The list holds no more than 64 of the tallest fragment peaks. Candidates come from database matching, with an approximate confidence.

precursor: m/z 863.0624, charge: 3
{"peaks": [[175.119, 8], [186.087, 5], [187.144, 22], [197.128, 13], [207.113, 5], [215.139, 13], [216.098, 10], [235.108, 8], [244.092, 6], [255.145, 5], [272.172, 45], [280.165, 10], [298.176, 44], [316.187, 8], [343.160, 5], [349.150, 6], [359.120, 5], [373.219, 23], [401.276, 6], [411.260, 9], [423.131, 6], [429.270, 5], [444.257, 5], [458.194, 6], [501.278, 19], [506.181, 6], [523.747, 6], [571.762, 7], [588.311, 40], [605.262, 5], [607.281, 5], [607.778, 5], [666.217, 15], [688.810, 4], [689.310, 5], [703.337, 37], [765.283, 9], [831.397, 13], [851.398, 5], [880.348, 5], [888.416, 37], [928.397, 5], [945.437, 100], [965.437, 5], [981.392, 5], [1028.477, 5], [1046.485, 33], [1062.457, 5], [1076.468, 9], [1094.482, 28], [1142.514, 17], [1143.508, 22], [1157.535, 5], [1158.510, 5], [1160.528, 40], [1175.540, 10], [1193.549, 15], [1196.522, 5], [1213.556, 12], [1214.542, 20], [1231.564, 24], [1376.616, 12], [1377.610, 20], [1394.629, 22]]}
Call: ITTIC[Carbamidomethyl]FDNEVYANTGGQDSGATPR (confidence 0.99)
Mods: carbamidomethylation on C5
Calculated mass: 2586.1656 Da
Mass error: -0.1 ppm
Intensity explained: 91%
Cleavages seen: 20 of 23
Protein's organism: Aquifex aeolicus
Order not fixed by the main ion series: I1-T2, C5-D7
Identified fragments: 175.119 [y1], 186.087 [int AN], 187.144 [a2], 197.128 [b2-18], 207.113 [int YA-28], 215.139 [b2], 216.098 [int NT], 235.108 [int YA], 244.092 [int NE], 255.145 [y2-17], 272.172 [y2], 298.176 [b3-18], 316.187 [b3], 343.160 [int NEV], 349.150 [int YAN], 359.120 [int DNE], 373.219 [y3], 401.276 [a4], 411.260 [b4-18], 423.131 [int C[Carbamidomethyl]FD], 429.270 [b4], 444.257 [y4], 501.278 [y5], 523.747 [y11(2+)], 571.762 [y12-18(2+)], 588.311 [y6], 607.281 [y13-18(2+)], 607.778 [y13-17(2+)], 688.810 [y14-18(2+)], 689.310 [y14-17(2+)], 703.337 [y7], 831.397 [y8], 851.398 [b7], 888.416 [y9], 945.437 [y10], 965.437 [b8], 1028.477 [y11-18], 1046.485 [y11], 1076.468 [b9-18], 1094.482 [b9], 1142.514 [y12-18], 1143.508 [y12-17], 1160.528 [y12], 1175.540 [b10-18], 1193.549 [b10], 1213.556 [y13-18], 1214.542 [y13-17], 1231.564 [y13], 1376.616 [y14-18], 1377.610 [y14-17], 1394.629 [y14]

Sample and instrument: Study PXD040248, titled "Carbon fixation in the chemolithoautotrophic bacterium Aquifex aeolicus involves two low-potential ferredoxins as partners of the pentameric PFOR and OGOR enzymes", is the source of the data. The sample is from Aquifex aeolicus. Experimental condition: strain: VF5; material: cells; medium: SME mineral medium with thiosulfate under H2/CO2; time: late exponential phase; extract: total protein extract (5% SDS), S-Trap digestion. Enzymatic digestion was performed using trypsin. Recorded with HCD fragmentation (instrument: Q Exactive).